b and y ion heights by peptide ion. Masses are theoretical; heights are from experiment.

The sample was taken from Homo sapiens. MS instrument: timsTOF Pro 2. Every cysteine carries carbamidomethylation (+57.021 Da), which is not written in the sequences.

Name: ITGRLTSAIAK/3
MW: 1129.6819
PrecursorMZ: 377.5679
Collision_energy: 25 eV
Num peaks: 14
218.150 22 y2
400.735 22 b8(2+)
402.271 27 y4
428.262 19 b4
430.272 22 y8(2+)
458.782 17 y9(2+)
489.303 21 y5
509.306 100 y10(2+)
590.351 35 y6
703.435 18 y7
729.425 35 b7
800.462 65 b8
859.536 16 y8
913.547 12 b9

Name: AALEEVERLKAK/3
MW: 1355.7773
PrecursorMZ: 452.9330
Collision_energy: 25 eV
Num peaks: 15
372.740 33 y6(2+)
422.274 15 y7(2+)
459.329 40 y4
486.795 73 y8(2+)
551.317 61 y9(2+)
570.325 39 b10(2+)
607.859 100 y10(2+)
613.319 26 b6
615.430 21 y5
643.377 75 y11(2+)
744.473 46 y6
843.541 40 y7
972.584 60 y8
1101.626 27 y9
1214.710 32 y10

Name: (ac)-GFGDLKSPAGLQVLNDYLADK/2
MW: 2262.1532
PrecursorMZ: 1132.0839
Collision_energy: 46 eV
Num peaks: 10
446.261 63 y4
609.324 100 y5
724.351 68 y6
747.367 40 b7
838.394 17 y7
844.420 47 b8
915.457 20 b9
1312.690 44 b13
1516.801 44 y14
1603.833 32 y15

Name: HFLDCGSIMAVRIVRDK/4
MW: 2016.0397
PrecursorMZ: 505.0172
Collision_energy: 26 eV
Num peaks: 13
285.135 37 b2
478.804 63 y8(2+)
513.246 75 b4
544.324 100 y9(2+)
600.866 58 y10(2+)
630.393 24 y5
644.382 81 y11(2+)
672.893 48 y12(2+)
673.276 23 b5
730.298 35 b6
752.908 42 y13(2+)
810.421 47 y14(2+)
817.330 29 b7

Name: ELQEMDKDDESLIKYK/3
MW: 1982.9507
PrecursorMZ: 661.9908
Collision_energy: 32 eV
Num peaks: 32
243.134 32 b2
276.181 27 y4(2+)
310.176 36 y2
332.723 47 y5(2+)
371.193 36 b3
376.239 33 y6(2+)
438.271 38 y3
440.761 38 y7(2+)
498.274 28 y8(2+)
500.235 31 b4
551.355 59 y4
617.251 41 b10(2+)
619.835 28 y10(2+)
660.767 51 b11(2+)
664.439 39 y5
677.348 93 y11(2+)
742.869 41 y12(2+)
746.303 33 b6
751.471 39 y6
807.390 60 y13(2+)
871.419 100 y14(2+)
874.398 26 b7
880.514 17 y7
919.430 18 b15(2+)
927.961 30 y15(2+)
989.424 32 b8
995.541 17 y8
1104.451 16 b9
1110.568 5 y9
1320.526 7 b11
1353.690 25 y11
1484.730 27 y12

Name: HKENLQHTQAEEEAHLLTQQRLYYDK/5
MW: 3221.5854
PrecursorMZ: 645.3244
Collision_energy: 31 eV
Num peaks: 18
266.161 72 b2
429.229 51 y6(2+)
444.228 16 b7(2+)
494.752 94 b8(2+)
558.781 87 b9(2+)
588.266 35 y4
594.299 88 b10(2+)
607.812 75 y9(2+)
622.331 49 b5
658.821 45 b11(2+)
664.354 49 y10(2+)
701.350 100 y5
720.896 61 y11(2+)
750.389 68 b6
787.863 91 b13(2+)
789.425 53 y12(2+)
824.944 34 y13(2+)
1054.026 82 y17(2+)

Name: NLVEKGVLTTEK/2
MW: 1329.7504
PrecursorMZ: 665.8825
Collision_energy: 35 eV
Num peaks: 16
228.134 65 b2
276.155 81 y2
327.203 64 b3
377.203 100 y3
456.245 70 b4
478.251 79 y4
591.335 44 y5
641.362 47 b6
690.403 55 y6
740.430 54 b7
747.425 49 y7
853.514 26 b8
875.520 95 y8
954.562 55 b9
1004.562 18 y9
1103.631 90 y10

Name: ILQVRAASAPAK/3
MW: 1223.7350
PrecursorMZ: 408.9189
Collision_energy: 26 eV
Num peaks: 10
315.203 67 y3
473.272 50 y5
499.791 100 y10(2+)
544.309 55 y6
556.333 69 y11(2+)
615.346 85 y7
752.478 49 b7
771.447 40 y8
870.516 45 y9
910.547 38 b9

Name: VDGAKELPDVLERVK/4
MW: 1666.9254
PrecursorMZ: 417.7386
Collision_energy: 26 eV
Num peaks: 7
478.282 81 y8(2+)
531.325 22 y4
599.346 100 y10(2+)
644.409 49 y5
743.477 37 y6
858.504 52 y7
925.463 58 b9

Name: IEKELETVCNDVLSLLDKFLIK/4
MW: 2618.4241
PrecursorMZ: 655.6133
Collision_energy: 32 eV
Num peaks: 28
307.181 41 b5(2+)
422.227 58 b7(2+)
471.761 35 b8(2+)
520.349 58 y4
538.839 52 y9(2+)
613.356 31 b5
644.916 23 y11(2+)
648.444 14 y5
666.311 57 b11(2+)
702.429 49 y12(2+)
715.845 24 b12(2+)
742.398 52 b6
759.451 36 y13(2+)
763.471 27 y6
839.466 81 y14(2+)
843.446 27 b7
876.555 31 y7
889.000 100 y15(2+)
939.524 16 y16(2+)
942.514 31 b8
989.639 27 y8
1060.587 38 y18(2+)
1076.671 45 y9
1102.545 9 b9
1189.755 12 y10
1216.588 31 b10
1288.824 21 y11
1430.683 20 b12

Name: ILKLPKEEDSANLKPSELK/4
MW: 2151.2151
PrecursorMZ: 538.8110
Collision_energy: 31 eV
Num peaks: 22
260.197 47 y2
287.166 76 y5(2+)
355.270 37 b3
389.239 32 y3
464.777 45 y8(2+)
468.354 54 b4
476.271 34 y4
500.295 48 y9(2+)
543.811 58 y10(2+)
573.324 74 y5
612.845 48 b11(2+)
693.502 16 b6
701.419 43 y6
730.367 64 y13(2+)
794.415 41 y14(2+)
814.503 20 y7
842.941 100 y15(2+)
928.546 31 y8
947.020 56 b17(2+)
1066.614 31 b9
1201.642 24 y11
1338.726 4 b12

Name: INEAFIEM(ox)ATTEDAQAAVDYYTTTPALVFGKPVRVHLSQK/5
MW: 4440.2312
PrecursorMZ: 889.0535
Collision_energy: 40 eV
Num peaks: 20
357.177 34 b3
362.203 33 y3
428.214 32 b4
575.282 32 b5
688.366 40 b6
698.415 52 y12(2+)
747.949 74 y13(2+)
804.491 52 y14(2+)
888.536 44 y16(2+)
939.060 25 y17(2+)
989.583 100 y18(2+)
1035.482 24 b9
1040.107 34 y19(2+)
1121.639 31 y20(2+)
1136.529 6 b10
1203.171 29 y21(2+)
1237.577 27 b11
1260.684 40 y22(2+)
1381.255 34 y25(2+)
1481.646 17 b13